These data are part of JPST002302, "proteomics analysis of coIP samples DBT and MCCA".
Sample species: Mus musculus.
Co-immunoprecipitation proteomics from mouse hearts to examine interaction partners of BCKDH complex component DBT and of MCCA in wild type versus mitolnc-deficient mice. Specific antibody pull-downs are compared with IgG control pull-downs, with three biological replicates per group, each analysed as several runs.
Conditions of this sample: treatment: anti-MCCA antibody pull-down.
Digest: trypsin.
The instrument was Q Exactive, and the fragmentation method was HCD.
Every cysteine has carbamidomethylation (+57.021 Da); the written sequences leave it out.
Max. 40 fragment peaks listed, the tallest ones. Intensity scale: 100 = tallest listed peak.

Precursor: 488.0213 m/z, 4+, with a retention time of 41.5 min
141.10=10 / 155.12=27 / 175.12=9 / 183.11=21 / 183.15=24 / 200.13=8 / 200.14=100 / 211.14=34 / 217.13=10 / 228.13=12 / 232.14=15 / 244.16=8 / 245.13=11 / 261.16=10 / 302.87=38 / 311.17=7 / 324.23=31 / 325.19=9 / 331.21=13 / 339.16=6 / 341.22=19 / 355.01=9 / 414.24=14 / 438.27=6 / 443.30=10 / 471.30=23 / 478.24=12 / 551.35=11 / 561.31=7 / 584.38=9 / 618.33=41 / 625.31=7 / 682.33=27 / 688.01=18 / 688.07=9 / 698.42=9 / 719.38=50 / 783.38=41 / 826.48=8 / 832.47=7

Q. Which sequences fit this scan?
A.
  NIPLLFLQNITGFM[+15.9949]VGR: almost certain

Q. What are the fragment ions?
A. y_1 = 175.12, a_2 = 200.14, b_2 = 228.13, y_2 = 232.14, int. IPL = 324.23, b_3 = 325.19, y_3 = 331.21, y_4-CH4SO = 414.24, b_4 = 438.27, int. PLLF = 471.30, y_4 = 478.24, b_5 = 551.35, y_5-CH4SO = 561.31, int. PLLFL = 584.38, y_6-CH4SO = 618.33, y_5 = 625.31, y_6 = 682.33, b_6 = 698.42, y_7-CH4SO = 719.38, y_7 = 783.38, y_8-CH4SO = 832.47

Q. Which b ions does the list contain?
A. b2, b3, b4, b5 and b6.

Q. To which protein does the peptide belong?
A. Methylcrotonoyl-CoA carboxylase beta chain, mitochondrial (Mccc2, Q3ULD5), residues 395 to 411.

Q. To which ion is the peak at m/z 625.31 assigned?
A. Peak at m/z 625.31, assigned y_5: the last 5 residues (FMVGR), charge 1+.

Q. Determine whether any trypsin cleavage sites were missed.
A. No, none.